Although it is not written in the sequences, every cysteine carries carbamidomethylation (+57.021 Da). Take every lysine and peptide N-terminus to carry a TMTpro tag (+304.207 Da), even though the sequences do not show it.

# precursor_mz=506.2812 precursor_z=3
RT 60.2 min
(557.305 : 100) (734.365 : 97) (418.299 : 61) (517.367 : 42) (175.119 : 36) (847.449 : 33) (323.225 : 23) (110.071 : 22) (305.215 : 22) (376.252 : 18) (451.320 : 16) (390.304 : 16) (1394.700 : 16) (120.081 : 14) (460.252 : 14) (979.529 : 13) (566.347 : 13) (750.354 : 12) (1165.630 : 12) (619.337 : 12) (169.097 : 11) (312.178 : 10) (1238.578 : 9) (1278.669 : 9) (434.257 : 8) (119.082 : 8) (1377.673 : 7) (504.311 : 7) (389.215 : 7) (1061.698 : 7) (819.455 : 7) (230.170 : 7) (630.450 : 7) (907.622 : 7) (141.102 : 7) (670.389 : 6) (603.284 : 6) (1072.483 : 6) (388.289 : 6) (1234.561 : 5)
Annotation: 141.102 is internal PA-CO; 169.097 is internal PA; 175.119 is y1; 305.215 is tag ion; 376.252 is b1; 389.215 is y3; 460.252 is y4; 504.311 is b2; 557.305 is y5; 619.337 is b3; 670.389 is y6; 734.365 is b4; 819.455 is a5; 847.449 is b5
Potential peptides:
1. AQDDLIPAVDR: 99%
Chemical formula: C59[13C]7H110N16[15N]2O22
Precursor mass error: +0.0 ppm
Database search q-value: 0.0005
Residues the ladder does not order: V9-D10

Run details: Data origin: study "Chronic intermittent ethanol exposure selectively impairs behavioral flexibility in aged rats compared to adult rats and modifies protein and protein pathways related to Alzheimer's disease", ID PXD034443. The analysed material came from Rattus norvegicus. Peptides were produced with trypsin as the protease. The instrument in this experiment was Q Exactive HF.